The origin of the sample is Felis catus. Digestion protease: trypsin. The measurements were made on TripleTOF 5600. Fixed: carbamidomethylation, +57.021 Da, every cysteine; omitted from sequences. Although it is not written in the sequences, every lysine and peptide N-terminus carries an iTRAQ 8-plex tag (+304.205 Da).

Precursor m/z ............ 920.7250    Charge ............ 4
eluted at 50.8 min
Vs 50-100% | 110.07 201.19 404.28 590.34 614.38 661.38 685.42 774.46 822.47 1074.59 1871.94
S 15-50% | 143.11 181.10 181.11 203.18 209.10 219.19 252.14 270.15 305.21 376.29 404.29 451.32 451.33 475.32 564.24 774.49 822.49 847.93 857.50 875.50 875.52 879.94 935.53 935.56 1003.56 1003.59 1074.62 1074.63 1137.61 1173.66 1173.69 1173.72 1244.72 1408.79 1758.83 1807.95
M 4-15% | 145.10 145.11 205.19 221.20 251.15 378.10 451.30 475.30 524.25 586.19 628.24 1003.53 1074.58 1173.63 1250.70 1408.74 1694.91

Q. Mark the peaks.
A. 451.32 y1 | 614.38 y2 | 685.42 y3 | 822.47 y4 | 935.56 y5 | 1137.61 y7 | 1250.70 y8 | 1408.79 y10 | 404.28 b1 | 475.32 b2 | 590.34 b3 | 661.38 b4 | 774.46 b5 | 875.52 b6 | 1003.56 b7 | 1074.62 b8 | 1173.69 b9 | 1244.72 b10 | 879.94 b14^2 | 1871.94 b15 | 847.93 y13-17^2 | 857.50 b6-18 | 1807.95 b15-64 | 376.29 a1 | 209.10 int AH | 251.15 int LH | 270.15 int PTA | 110.07 immonium H | 305.21 whole tag

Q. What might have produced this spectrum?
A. VADALTQAVAHM[Oxidation]DDLPTAMSALSDLHAYK
ID confidence: high, 95%
Lower-ranked matches: none in contention

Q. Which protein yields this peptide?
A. Hemoglobin subunit alpha (HBA, P07405), residues 62 to 90 (shared; other genes: 2).

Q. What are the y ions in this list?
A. y1, y2, y3, y4, y5, y7, y8 and y10.

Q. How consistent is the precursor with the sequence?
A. By calculation the m/z is 920.7284, which means an error of -3.7 ppm.

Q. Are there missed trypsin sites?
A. None were missed.